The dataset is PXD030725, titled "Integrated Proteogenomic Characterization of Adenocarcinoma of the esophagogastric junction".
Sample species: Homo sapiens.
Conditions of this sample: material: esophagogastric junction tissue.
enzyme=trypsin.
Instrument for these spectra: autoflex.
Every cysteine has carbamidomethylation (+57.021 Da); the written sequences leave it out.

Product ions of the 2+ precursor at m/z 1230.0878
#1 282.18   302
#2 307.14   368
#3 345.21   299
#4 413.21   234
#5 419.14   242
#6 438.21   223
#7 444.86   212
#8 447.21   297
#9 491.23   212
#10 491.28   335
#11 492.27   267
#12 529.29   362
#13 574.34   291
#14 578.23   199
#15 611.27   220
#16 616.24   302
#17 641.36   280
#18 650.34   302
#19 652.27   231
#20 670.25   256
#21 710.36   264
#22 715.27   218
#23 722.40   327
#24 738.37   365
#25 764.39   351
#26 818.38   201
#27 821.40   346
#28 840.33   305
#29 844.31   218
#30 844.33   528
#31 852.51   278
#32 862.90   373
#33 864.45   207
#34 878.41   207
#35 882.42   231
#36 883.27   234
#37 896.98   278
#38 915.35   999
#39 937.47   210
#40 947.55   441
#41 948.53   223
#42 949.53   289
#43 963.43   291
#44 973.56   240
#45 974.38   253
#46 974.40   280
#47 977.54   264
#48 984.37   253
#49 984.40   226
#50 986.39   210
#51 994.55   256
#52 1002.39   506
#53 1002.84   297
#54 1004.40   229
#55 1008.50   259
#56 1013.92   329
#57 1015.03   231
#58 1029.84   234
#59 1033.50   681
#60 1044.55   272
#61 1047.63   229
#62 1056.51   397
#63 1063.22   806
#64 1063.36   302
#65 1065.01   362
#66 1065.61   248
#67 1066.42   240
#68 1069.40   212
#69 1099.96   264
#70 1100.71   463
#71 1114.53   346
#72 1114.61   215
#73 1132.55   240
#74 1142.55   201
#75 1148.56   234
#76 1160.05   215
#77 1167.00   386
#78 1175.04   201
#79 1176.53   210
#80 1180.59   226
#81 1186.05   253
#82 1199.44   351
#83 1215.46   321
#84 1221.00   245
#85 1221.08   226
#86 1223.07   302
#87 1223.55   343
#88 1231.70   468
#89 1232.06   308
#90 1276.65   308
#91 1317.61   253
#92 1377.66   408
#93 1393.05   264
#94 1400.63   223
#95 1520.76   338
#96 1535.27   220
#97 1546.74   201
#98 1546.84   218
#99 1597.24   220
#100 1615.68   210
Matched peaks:
915.35  b8
1002.39  b9
947.55  y8
307.14  y2
764.39  y14-17^2+
1008.50  y19-18^2+
984.37  b9-18
1221.08  prec-18^2+
715.27  b6
844.31  b7
864.45  y16-17^2+
ID: FYDM(+15.99)AAEASPDAQVPVFLALCK [90%]
Mods: oxidation on M4
Chemical formula: C111H167N25O34S2
Error: +2.5 ppm
Share of listed intensity explained: 14%
Backbone bonds with an ion: 6 of 21
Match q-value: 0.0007
Protein's organism: Homo sapiens
Precursor neutral mass: 2458.161 Da